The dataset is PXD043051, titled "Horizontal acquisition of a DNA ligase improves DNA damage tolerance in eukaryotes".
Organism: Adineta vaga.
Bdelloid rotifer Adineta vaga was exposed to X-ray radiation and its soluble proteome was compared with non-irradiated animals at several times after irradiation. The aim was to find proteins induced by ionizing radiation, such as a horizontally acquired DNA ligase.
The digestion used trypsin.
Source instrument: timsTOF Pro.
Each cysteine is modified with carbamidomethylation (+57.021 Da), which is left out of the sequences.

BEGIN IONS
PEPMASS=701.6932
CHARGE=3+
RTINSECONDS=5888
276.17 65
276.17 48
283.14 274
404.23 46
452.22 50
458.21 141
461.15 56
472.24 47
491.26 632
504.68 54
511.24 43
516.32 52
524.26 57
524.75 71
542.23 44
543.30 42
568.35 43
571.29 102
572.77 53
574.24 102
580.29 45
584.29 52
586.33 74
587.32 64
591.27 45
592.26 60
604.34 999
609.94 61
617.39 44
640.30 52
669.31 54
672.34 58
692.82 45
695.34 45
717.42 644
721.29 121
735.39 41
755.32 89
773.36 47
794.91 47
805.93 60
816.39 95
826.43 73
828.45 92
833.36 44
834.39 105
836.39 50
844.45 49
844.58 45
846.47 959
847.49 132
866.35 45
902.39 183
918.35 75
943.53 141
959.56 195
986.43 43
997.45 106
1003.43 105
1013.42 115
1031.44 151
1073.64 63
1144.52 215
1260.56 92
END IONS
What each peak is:
mz,ion
276.17,y2
404.23,y3
491.26,y4
604.34,y5
717.42,y6
846.47,y7
959.56,y8
458.21,b3
571.29,b4
773.36,b6
902.39,b7
1031.44,b8
1144.52,b9
586.33,y5-H2O
587.32,y5-NH3
828.45,y7-H2O
640.30,b5-H2O
1013.42,b8-H2O
283.14,a2
543.30,a4
461.15,internal SDEE
What it could be:
1. FYFLSDEELLEILSQTR (prob. 99%)
Modified residues: none
Mass error: +0.3 ppm
Share of listed intensity explained: 65%
Cleavages seen: 12 of 16
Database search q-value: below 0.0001
Precursor neutral mass: 2102.058 Da